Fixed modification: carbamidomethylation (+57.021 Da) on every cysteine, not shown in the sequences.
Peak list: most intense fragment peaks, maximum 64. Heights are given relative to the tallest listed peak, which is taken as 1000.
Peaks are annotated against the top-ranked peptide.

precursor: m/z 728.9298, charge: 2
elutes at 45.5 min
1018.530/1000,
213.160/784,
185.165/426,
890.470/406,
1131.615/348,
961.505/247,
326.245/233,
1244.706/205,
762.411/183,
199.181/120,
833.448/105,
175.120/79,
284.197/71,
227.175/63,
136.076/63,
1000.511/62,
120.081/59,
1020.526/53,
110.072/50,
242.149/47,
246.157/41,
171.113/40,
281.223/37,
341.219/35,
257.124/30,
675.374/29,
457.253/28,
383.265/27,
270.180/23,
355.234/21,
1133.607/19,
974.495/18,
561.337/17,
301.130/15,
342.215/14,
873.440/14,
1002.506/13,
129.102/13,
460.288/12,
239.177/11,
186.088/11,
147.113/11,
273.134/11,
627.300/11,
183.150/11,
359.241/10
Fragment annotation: 175.120: y1 +R; 246.157: y2 +A; 359.241: y3 +I; 460.288: y4 +T; 561.337: y5 +T; 675.374: y6 +N; 762.411: y7 +S; 833.448: y8 +A; 890.470: y9 +G; 961.505: y10 +A; 1018.530: y11 +G; 1131.615: y12 +L; 1244.706: y13 +L; 213.160: b2 +IV; 326.245: b3 +L; 342.215: y3-NH3; 873.440: y9-NH3; 1000.511: y11-H2O; 185.165: a2; 171.113: LG internal; 186.088: GAG internal; 199.181: LL-CO internal; 227.175: LL internal; 242.149: LGA internal; 257.124: GAGA internal; 284.197: LLG internal; 355.234: LLGA internal; 383.265: VLLG internal
Proposed peptide: IVLLGAGASNTTIAR (99%)
Mods: none
Molecular formula: C63H113N19O20
Mass error: +2.8 ppm
Bonds covered: 13 of 14
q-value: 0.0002
Residues the ladder does not order: I1-V2

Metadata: The sample: organism: Treponema pedis; material: cell pellet. Proteolytic enzyme: trypsin. Instrument | Q Exactive.